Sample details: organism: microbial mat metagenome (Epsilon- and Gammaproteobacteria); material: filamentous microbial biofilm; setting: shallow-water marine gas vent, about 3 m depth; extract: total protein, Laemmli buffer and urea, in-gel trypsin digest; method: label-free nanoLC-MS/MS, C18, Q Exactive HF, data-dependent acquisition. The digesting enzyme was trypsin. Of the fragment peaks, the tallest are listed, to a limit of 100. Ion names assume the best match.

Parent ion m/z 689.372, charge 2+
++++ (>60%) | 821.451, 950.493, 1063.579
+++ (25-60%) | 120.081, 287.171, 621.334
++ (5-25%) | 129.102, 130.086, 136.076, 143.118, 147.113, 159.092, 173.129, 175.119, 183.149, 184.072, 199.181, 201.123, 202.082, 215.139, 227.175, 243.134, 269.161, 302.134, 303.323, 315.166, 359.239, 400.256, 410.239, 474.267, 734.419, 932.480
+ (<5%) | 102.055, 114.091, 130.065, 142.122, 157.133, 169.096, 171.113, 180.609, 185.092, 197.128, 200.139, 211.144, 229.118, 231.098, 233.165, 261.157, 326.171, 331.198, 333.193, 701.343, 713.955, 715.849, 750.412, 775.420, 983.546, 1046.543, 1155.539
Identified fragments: y1+ +R = 175.119 | y3+ +IA = 359.239 | y4+ +D = 474.267 | y5+ +F = 621.334 | y6+ +L = 734.419 | y7+ +S = 821.451 | y8+ +E = 950.493 | y9+ +L = 1063.579 | b3+ +GSG = 202.082 | b4+ +L = 315.166 | y8-H2O+ = 932.480 | y9-NH3+ = 1046.543 | b3-H2O+ = 184.072 | b5-H2O+ = 410.239 | a4+ = 287.171 | internal GL-CO = 143.118 | internal GL = 171.113 | internal SL-CO = 173.129 | internal LL-CO = 199.181 | internal SL = 201.123 | internal LE-CO = 215.139 | internal LL = 227.175 | internal DI = 229.118 | internal LE = 243.134 | immonium E = 102.055 | immonium F = 120.081
Top hit: GSGLLESLFDIAR
Confidence: high
Modifications: none
Matched intensity: 72%
Cleavages seen: 9 of 12
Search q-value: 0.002
Neutral mass: 1376.729 Da
Residues whose order the peaks leave open: G1-G3, I11-A12